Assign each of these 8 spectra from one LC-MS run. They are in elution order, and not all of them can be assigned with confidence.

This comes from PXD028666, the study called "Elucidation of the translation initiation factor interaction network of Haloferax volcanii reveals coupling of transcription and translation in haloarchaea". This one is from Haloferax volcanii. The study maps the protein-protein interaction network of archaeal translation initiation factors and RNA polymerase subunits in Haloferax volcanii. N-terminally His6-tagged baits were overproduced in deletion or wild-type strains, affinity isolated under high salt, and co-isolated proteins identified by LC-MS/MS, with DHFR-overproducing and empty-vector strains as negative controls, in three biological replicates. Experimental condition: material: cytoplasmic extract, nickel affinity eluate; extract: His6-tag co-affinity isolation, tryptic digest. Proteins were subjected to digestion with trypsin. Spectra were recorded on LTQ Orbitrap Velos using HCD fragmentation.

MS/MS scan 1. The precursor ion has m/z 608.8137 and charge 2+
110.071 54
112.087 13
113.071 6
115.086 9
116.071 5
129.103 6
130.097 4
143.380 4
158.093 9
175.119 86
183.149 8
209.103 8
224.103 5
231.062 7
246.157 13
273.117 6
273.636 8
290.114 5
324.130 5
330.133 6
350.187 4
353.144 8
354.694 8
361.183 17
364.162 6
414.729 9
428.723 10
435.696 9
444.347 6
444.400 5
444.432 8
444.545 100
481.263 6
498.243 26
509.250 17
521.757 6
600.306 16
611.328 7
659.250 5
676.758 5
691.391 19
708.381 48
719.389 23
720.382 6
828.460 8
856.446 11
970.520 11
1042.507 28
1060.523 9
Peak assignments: no assignments
First choice: unassigned

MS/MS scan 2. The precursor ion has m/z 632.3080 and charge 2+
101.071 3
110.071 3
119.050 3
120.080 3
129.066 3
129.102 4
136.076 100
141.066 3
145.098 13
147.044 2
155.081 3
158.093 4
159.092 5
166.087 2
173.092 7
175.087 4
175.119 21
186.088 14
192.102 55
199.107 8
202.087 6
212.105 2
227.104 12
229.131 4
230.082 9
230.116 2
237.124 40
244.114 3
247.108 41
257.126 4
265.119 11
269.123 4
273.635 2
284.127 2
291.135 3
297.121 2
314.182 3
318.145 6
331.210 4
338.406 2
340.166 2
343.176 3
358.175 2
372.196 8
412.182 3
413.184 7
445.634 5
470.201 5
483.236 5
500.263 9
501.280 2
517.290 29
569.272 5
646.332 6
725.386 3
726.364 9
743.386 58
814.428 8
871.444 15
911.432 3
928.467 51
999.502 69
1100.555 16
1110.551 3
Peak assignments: 175.119 (y1 +R), 331.210 (y3 +GV), 517.290 (y4 +W), 646.332 (y5 +E), 743.386 (y6 +P), 372.196 (y6++), 814.428 (y7 +A), 871.444 (y8 +G), 928.467 (y9 +G), 999.502 (y10 +A), 1100.555 (y11 +T), 265.119 (b2 +YT), 158.093 (y1-NH3), 314.182 (y3-NH3), 726.364 (y6-NH3), 911.432 (y9-NH3), 247.108 (b2-H2O), 318.145 (b3-H2O), 237.124 (a2), 101.071 (int AG-CO), 129.066 (int AG), 145.098 (int TA-CO), 155.081 (int TA-H2O), 173.092 (int TA), 186.088 (int AGG), 199.107 (int PE-CO), 212.105 (int TAG-H2O), 227.104 (int PE), 230.116 (int TAG), 257.126 (int AGGA), 343.176 (int WGV), 413.184 (int PEW), 569.272 (int PEWGV), 136.076 (imm Y), 159.092 (imm W)
First choice: YTAGGAPEWGVR
Certainty: 99%
Alternatives: n/a

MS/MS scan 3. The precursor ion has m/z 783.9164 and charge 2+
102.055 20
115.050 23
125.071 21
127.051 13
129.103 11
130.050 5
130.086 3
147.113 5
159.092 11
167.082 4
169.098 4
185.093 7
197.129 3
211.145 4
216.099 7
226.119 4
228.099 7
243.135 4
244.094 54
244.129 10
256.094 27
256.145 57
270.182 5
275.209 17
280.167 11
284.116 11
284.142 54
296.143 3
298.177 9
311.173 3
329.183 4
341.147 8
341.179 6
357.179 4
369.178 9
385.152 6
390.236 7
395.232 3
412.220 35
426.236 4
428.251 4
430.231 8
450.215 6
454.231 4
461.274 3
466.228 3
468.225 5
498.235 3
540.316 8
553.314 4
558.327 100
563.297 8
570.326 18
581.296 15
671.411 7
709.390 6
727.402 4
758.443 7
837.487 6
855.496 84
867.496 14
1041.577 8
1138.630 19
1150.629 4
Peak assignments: 147.113 (y1 +K), 275.209 (y2 +K), 390.236 (y3 +D), 461.274 (y4 +A), 558.327 (y5 +P), 671.411 (y6 +I), 758.443 (y7 +S), 855.496 (y8 +P), 428.251 (y8++), 1041.577 (y9 +W), 1138.630 (y10 +P), 129.103 (y1-H2O), 130.086 (y1-NH3), 540.316 (y5-H2O), 837.487 (y8-H2O), 102.055 (a1), 280.167 (int PSI-H2O), 298.177 (int PSI), 395.232 (int PSIP), 412.220 (int PADK), 468.225 (int PWPS), 581.296 (int PSIPAD), 159.092 (imm W)
First choice: EGELPWPSIPADKK
Certainty: 90%
Alternatives: n/a

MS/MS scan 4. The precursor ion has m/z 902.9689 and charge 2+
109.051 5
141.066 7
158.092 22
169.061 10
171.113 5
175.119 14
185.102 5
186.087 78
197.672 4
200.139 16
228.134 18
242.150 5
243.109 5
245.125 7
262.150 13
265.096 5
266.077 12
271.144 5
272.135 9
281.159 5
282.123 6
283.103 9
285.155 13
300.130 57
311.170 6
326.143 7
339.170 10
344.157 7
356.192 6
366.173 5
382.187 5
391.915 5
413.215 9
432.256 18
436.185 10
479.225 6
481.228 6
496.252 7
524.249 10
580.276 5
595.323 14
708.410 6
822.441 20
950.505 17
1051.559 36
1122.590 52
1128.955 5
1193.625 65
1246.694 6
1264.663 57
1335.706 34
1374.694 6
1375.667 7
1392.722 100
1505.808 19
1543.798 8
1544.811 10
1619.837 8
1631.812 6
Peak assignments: 175.119 (y1 +R), 262.150 (y2 +S), 432.256 (y4 +GI), 595.323 (y5 +Y), 708.410 (y6 +L), 822.441 (y7 +N), 950.505 (y8 +Q), 1051.559 (y9 +T), 1122.590 (y10 +A), 1193.625 (y11 +A), 1264.663 (y12 +A), 1335.706 (y13 +A), 1392.722 (y14 +G), 1505.808 (y15 +L), 1619.837 (y16 +N), 186.087 (b2 +NA), 300.130 (b3 +N), 413.215 (b4 +L), 1543.798 (b16), 245.125 (y2-NH3), 169.061 (b2-NH3), 282.123 (b3-H2O), 283.103 (b3-NH3), 524.249 (b6-NH3), 158.092 (a2), 272.135 (a3), 171.113 (int LG), 200.139 (int NL-CO), 228.134 (int NL), 242.150 (int LGA), 243.109 (int QN), 285.155 (int NLG), 326.143 (int TQN-H2O), 344.157 (int TQN), 356.192 (int QNL), 1544.811 (b16 iso1)
First choice: NANLGAAAATQNLYGISR
Certainty: 99%
Alternatives: n/a

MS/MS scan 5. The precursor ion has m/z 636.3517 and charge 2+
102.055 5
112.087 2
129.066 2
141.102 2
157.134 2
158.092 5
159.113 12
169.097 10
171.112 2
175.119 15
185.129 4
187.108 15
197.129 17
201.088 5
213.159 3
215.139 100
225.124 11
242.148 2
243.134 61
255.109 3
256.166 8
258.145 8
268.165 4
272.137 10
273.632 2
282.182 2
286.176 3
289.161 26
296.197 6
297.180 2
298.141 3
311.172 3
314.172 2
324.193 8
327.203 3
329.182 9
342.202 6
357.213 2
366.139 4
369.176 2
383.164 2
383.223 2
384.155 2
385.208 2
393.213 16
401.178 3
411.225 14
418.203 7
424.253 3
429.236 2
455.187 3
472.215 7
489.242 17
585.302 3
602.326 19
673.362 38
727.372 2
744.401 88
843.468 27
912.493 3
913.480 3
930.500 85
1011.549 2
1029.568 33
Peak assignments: 175.119 (y1 +R), 289.161 (y2 +N), 418.203 (y3 +E), 489.242 (y4 +A), 602.326 (y5 +L), 673.362 (y6 +A), 744.401 (y7 +A), 843.468 (y8 +V), 930.500 (y9 +S), 1029.568 (y10 +V), 243.134 (b2 +EL), 342.202 (b3 +V), 429.236 (b4 +S), 158.092 (y1-NH3), 272.137 (y2-NH3), 401.178 (y3-NH3), 472.215 (y4-NH3), 585.302 (y5-NH3), 727.372 (y7-NH3), 912.493 (y9-H2O), 913.480 (y9-NH3), 1011.549 (y10-H2O), 225.124 (b2-H2O), 324.193 (b3-H2O), 411.225 (b4-H2O), 102.055 (a1), 215.139 (a2), 157.134 (int AL-CO), 159.113 (int VS-CO), 169.097 (int VS-H2O), 171.112 (int VA), 185.129 (int AL), 187.108 (int VS), 201.088 (int AE), 213.159 (int LV), 242.148 (int VAA), 256.166 (int AAL), 258.145 (int SVA), 268.165 (int VSV-H2O), 286.176 (int VSV), 314.172 (int LAE), 327.203 (int AALA), 329.182 (int SVAA), 357.213 (int VSVA), 385.208 (int ALAE), 112.087 (imm R-NH3)
First choice: ELVSVAALAENR
Certainty: 99%
Alternatives: n/a

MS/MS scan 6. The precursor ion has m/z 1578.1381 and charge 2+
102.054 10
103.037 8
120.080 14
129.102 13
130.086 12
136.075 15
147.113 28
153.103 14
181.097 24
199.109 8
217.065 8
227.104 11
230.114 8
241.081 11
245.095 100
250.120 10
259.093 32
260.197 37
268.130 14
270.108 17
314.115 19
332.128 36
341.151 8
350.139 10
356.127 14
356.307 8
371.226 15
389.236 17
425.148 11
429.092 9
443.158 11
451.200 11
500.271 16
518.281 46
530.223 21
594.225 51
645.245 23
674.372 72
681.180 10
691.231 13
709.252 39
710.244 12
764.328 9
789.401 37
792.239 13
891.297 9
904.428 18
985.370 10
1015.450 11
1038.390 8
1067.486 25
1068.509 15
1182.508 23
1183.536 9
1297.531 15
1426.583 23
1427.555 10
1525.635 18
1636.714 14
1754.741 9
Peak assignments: 147.113 (y1 +K), 260.197 (y2 +I), 389.236 (y3 +E), 518.281 (y4 +E), 674.372 (y6 +GV), 789.401 (y7 +D), 904.428 (y8 +D), 1067.486 (y9 +Y), 1182.508 (y10 +D), 1297.531 (y11 +D), 1426.583 (y12 +E), 1525.635 (y13 +V), 1754.741 (y15 +TQ), 129.102 (y1-H2O), 130.086 (y1-NH3), 371.226 (y3-H2O), 500.271 (y4-H2O), 1636.714 (y14-NH3), 270.108 (b3-H2O), 199.109 (int EP-CO), 227.104 (int EP), 230.114 (int TQ), 241.081 (int EE-H2O), 245.095 (int PM[+15.9949]), 259.093 (int EE), 314.115 (int PM[+15.9949]S-H2O), 332.128 (int PM[+15.9949]S), 594.225 (int PM[+15.9949]SFD), 709.252 (int PM[+15.9949]SFDD), 102.054 (imm E), 120.080 (imm F), 136.075 (imm Y)
First choice: ASEPM[+15.9949]SFDDFEETQVEDDYDDGVEEIK
Certainty: 99%
Alternatives: n/a

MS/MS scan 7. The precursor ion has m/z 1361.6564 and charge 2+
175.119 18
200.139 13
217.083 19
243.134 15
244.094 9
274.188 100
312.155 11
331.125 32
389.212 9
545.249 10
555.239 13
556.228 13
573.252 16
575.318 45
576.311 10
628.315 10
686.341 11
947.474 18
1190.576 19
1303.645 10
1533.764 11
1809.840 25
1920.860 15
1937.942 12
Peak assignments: 175.119 (y1 +R), 274.188 (y2 +V), 389.212 (y3 +D), 575.318 (y5 +VS), 947.474 (y9), 1190.576 (y11 +NE), 1303.645 (y12 +I), 1533.764 (y14 +TE), 1809.840 (y16 +FE), 1937.942 (y17 +Q), 243.134 (b2 +LE), 573.252 (b5 +SEN), 686.341 (b6 +I), 1920.860 (y17-NH3), 312.155 (b3-H2O), 555.239 (b5-H2O), 556.228 (b5-NH3), 217.083 (int ES), 244.094 (int EN), 331.125 (int SEN)
First choice: LESENIVQFETEINESGLDVSDVR
Certainty: 99%
Alternatives: n/a

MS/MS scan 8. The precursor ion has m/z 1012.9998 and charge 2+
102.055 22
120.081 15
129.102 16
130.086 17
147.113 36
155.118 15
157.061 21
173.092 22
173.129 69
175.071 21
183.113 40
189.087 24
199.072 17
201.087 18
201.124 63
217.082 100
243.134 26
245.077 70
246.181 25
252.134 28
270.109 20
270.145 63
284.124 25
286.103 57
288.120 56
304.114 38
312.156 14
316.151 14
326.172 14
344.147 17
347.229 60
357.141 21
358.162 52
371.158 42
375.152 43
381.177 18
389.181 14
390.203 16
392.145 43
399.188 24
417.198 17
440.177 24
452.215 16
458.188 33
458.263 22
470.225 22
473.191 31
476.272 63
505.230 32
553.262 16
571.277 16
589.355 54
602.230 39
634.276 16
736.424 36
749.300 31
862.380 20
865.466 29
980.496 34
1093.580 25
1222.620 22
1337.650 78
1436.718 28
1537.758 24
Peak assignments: 147.113 (y1 +K), 246.181 (y2 +V), 347.229 (y3 +T), 476.272 (y4 +E), 589.355 (y5 +L), 736.424 (y6 +F), 865.466 (y7 +E), 980.496 (y8 +D), 1093.580 (y9 +L), 1222.620 (y10 +E), 1337.650 (y11 +D), 1436.718 (y12 +V), 1537.758 (y13 +T), 201.124 (b2 +LS), 417.198 (b4 +SE), 129.102 (y1-H2O), 130.086 (y1-NH3), 458.263 (y4-H2O), 183.113 (b2-H2O), 270.145 (b3-H2O), 399.188 (b4-H2O), 470.225 (b5-H2O), 571.277 (b6-H2O), 173.129 (a2), 157.061 (int SS-H2O), 173.092 (int AT), 175.071 (int SS), 189.087 (int SE-CO), 199.072 (int SE-H2O), 201.087 (int EA), 217.082 (int SE), 243.134 (int EL), 245.077 (int DE), 270.109 (int SEA-H2O), 286.103 (int SSE-H2O), 288.120 (int SEA), 304.114 (int SSE), 316.151 (int TVD), 344.147 (int VDE), 358.162 (int DEL), 375.152 (int SSEA), 390.203 (int EFL), 392.145 (int DEF), 473.191 (int DELD), 505.230 (int LDEF), 102.055 (imm E), 120.081 (imm F)
First choice: LSSEATVDELDEFLETVK
Certainty: 99%
Alternatives: n/a